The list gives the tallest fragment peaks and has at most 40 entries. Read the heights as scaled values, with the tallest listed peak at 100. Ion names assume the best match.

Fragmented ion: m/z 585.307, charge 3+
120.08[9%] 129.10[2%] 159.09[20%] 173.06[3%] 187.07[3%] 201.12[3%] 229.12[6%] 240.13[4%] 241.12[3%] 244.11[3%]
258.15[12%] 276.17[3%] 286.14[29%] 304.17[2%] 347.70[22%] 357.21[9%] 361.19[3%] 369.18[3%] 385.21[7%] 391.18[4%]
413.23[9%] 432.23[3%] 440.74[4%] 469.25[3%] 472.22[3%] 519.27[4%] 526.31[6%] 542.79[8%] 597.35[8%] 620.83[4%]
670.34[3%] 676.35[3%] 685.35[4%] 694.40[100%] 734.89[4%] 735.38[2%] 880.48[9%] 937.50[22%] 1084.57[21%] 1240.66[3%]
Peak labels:
* 276.17 = y(2) +TR
* 413.23 = y(3) +H
* 526.31 = y(4) +I
* 597.35 = y(5) +A
* 694.40 = y(6) +P
* 347.70 = y(6)^2
* 880.48 = y(7) +W
* 440.74 = y(7)^2
* 937.50 = y(8) +G
* 469.25 = y(8)^2
* 1084.57 = y(9) +F
* 542.79 = y(9)^2
* 1240.66 = y(11) +GV
* 620.83 = y(11)^2
* 685.35 = y(12)^2 +E
* 734.89 = y(13)^2 +V
* 173.06 = b(2) +N[+0.9840]G
* 286.14 = b(3) +I
* 385.21 = b(4) +V
* 670.34 = b(7) +EGV
* 432.23 = y(7)-NH3^2
* 676.35 = y(12)-H2O^2
* 258.15 = a(3)
* 357.21 = a(4)
* 187.07 = internal EG
* 201.12 = internal VE-CO
* 229.12 = internal VE
* 244.11 = internal GW
* 304.17 = internal GVF
* 361.19 = internal GVFG
* 391.18 = internal FGW
* 120.08 = immonium F
* 159.09 = immonium W
Candidates, best first: {"N[+0.9840]GIVEGVFGWPAIHTR": "98%"}
Elemental formula: C81H120N22O22 | Explained intensity: 95% | Bonds covered: 12 of 15 | Protein match: Cellulase (Celly_0304, F0RHN0) | Organism: Cellulophaga lytica | Neutral mass: 1752.899 Da | Order not fixed by the main ion series: N1-G2, G6-V7, T15-R16

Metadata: Organisms in this study: Cellulophaga lytica and Pseudosulfitobacter pseudonitzschiae. Sample details: material: cells from agar colonies; medium: RMAR agar (1.2% agar). Enzymatic digestion was performed using trypsin. Data were collected with HCD fragmentation on Orbitrap Exploris 480.